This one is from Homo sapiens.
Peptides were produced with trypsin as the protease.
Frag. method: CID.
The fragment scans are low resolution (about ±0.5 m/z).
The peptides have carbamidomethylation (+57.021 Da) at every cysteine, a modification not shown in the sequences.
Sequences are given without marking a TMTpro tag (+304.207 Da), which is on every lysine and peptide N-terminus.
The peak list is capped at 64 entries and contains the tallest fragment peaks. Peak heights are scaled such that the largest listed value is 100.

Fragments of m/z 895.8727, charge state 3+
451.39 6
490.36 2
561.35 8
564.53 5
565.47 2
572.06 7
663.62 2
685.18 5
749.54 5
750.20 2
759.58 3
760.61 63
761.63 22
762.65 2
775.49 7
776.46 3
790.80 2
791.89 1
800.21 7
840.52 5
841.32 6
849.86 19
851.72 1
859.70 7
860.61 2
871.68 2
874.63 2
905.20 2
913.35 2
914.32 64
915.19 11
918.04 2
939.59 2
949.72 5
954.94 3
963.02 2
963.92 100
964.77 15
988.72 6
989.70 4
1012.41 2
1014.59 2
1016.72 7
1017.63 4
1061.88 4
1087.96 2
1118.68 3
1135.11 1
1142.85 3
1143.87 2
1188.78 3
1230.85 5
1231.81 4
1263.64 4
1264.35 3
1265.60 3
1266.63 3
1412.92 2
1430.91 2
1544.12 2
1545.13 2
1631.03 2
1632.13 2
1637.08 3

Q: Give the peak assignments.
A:
451.39  y1 +K
564.53  y2 +L
663.62  y3 +V
760.61  y4 +P
859.70  y5 +V
988.72  y6 +E
1188.78  y8 +TV
1142.85  b4
572.06  b4^2
685.18  b6^2 +PE
749.54  b7^2 +E
800.21  b8^2 +T
849.86  b9^2 +V
914.32  b10^2 +E
963.92  b11^2 +V
1061.88  b13^2 +PV
840.52  b9-18^2
565.47  y2 M+1
761.63  y4 M+1
860.61  y5 M+1
989.70  y6 M+1
1143.87  b4 M+1

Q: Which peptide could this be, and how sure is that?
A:
* LKYEPEETVEVPVLK 0.99

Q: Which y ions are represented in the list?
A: y1, y2, y3, y4, y5, y6 and y8.